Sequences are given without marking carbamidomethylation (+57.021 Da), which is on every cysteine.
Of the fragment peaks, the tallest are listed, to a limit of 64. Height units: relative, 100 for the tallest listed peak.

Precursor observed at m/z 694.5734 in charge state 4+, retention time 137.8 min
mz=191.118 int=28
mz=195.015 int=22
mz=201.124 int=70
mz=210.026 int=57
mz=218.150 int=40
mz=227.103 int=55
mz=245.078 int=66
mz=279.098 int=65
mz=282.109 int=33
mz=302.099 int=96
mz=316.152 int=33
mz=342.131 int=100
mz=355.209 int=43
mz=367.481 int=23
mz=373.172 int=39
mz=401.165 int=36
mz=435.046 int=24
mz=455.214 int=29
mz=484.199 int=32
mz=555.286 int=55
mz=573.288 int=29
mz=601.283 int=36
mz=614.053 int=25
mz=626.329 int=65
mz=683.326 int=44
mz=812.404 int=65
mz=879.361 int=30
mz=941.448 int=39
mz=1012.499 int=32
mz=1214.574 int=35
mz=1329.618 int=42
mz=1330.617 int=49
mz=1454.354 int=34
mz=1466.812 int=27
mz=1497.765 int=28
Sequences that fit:
- SIDEGVYDPEDLLDTTAEWAAEHAK 0.99
Modified residues: none
Molecular formula: C121H179N29O46
Calculated monoisotopic mass: 2774.2559 Da
Precursor mass error: +3.1 ppm
Share of listed intensity explained: 78%
Bonds covered: 13 of 24
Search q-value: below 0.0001
Protein: Uncharacterized protein (LtaPh_2209500, A0A640KGX4)
Residues: 358-382
Organism: Leishmania tarentolae
Explained peaks: 201.124 (b2), 218.150 (y2), 227.103 (internal PE), 245.078 (internal DE), 279.098 (internal YD), 302.099 (internal DEG), 316.152 (b3), 342.131 (internal DPE), 355.209 (y3), 401.165 (internal DEGV), 455.214 (internal PEDL), 484.199 (b5-H2O), 555.286 (y5), 573.288 (a6), 601.283 (b6), 626.329 (y6), 683.326 (internal PEDLLD), 812.404 (y7), 879.361 (b8), 941.448 (y8), 1012.499 (y9), 1214.574 (y11), 1329.618 (y12), 1330.617 (y12 isotope)

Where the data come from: Species listed for the study: Leishmania tarentolae and Trypanosoma cruzi cruzi. Enzymatic digestion was performed using trypsin. What were the spectra measured on? Q Exactive.